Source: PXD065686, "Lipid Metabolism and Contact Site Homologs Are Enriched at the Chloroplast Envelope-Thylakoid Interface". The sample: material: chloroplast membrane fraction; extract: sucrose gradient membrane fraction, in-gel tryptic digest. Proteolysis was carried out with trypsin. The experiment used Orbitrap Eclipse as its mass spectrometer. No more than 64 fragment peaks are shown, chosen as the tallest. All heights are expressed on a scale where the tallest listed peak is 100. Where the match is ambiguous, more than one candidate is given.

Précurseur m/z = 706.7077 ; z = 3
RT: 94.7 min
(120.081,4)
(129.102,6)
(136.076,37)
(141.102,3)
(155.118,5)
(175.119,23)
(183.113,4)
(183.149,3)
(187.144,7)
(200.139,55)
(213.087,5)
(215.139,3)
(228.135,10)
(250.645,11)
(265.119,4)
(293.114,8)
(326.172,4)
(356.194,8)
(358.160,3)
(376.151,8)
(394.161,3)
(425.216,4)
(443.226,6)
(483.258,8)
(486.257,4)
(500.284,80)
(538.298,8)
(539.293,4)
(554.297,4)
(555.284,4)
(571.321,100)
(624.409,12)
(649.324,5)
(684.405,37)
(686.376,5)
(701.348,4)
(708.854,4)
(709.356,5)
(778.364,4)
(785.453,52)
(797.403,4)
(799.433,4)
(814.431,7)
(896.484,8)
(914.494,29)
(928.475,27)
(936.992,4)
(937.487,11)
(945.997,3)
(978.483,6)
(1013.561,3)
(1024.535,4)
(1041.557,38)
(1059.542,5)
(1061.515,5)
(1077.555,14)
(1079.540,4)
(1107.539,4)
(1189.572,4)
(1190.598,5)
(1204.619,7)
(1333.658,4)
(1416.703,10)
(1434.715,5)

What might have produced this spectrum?
NIQSLKDELYETIAPLDR
Posterior probability: 99%

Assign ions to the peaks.
* 136.08 = imm. Y
* 175.12 = y1
* 187.14 = int. TI-CO
* 200.14 = a2
* 215.14 = int. TI
* 228.14 = b2
* 250.65 = y4++
* 265.12 = int. YE-CO
* 293.11 = int. YE
* 326.17 = int. PLD
* 356.19 = b3
* 358.16 = int. DEL
* 376.15 = int. YET-H2O
* 394.16 = int. YET
* 425.22 = b4-H2O
* 443.23 = b4
* 483.26 = y4-NH3
* 486.26 = int. LKDE
* 500.28 = y4
* 538.30 = b5-H2O
* 554.30 = y5-NH3
* 571.32 = y5
* 684.41 = b6
* 708.85 = b12-H2O++
* 709.36 = b12-H2O++ isotope
* 785.45 = y7
* 799.43 = b7
* 896.48 = y8-H2O
* 914.49 = y8
* 928.48 = b8
* 936.99 = y16-H2O++
* 937.49 = y16-NH3++
* 946.00 = y16++
* 1013.56 = a9
* 1024.54 = b9-NH3
* 1041.56 = b9
* 1059.54 = y9-H2O
* 1077.56 = y9
* 1204.62 = b10
* 1333.66 = b11
* 1416.70 = b12-H2O
* 1434.72 = b12